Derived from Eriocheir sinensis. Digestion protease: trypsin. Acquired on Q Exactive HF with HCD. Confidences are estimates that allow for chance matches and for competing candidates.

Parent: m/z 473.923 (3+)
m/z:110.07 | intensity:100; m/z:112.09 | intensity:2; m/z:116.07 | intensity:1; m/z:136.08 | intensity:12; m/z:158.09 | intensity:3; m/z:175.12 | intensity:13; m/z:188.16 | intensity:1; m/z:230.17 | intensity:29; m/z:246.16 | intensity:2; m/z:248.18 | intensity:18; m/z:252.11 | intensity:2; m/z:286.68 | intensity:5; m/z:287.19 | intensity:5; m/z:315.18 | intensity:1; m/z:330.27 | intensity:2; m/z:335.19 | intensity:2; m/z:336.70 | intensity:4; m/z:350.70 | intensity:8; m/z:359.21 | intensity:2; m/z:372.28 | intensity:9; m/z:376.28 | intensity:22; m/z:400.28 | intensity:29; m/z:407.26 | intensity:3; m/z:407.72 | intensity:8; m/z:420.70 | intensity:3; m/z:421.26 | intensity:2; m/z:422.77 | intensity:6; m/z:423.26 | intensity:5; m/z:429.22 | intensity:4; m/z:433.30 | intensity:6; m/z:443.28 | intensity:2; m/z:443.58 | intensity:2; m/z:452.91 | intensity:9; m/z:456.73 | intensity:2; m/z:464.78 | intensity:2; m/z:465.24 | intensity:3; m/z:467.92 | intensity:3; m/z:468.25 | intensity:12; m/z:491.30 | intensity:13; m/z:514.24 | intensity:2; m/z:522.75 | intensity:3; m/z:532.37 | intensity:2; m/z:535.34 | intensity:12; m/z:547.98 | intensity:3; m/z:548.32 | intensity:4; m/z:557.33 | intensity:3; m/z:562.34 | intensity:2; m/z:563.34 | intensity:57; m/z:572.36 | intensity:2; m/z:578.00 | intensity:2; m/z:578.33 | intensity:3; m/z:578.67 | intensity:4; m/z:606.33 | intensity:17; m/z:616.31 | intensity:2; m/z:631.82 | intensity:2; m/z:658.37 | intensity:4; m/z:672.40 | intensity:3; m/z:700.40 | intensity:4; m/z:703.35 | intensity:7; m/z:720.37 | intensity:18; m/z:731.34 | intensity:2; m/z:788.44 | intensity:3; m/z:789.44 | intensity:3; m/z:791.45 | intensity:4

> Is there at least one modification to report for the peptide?
Yes: a TMT 6/10/11-plex tag on the N-terminus, deamidation on N7 and a TMT 6/10/11-plex tag on K8.

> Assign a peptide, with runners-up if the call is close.
(+229.16)-GIYHNDN(+0.98)K(+229.16)
Conf.: secure

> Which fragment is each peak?
376.28 [y1], 491.30 [y2], 246.16 [y2 2+], 606.33 [y3], 720.37 [y4], 429.22 [y5 2+], 287.19 [b1], 400.28 [b2], 563.34 [b3], 700.40 [b4], 350.70 [b4 2+], 407.72 [b5 2+], 465.24 [b6 2+], 522.75 [b7 2+], 703.35 [y4-NH3], 420.70 [y5-NH3 2+], 456.73 [b6-NH3 2+], 514.24 [b7-NH3 2+], 372.28 [a2], 535.34 [a3], 672.40 [a4], 467.92 [p-H2O 3+], 468.25 [p-NH3 3+], 252.11 [int HN], 110.07 [H immonium], 136.08 [Y immonium], 230.17 [whole tag]

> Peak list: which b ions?
b1, b2, b3, b4, b5, b6 and b7.

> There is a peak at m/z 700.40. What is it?
That peak, m/z 700.40, is b4: the first 4 residues (GIYH), charge 1+.

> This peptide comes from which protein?
Arginine kinase (Q9NH48), residues 209 to 216.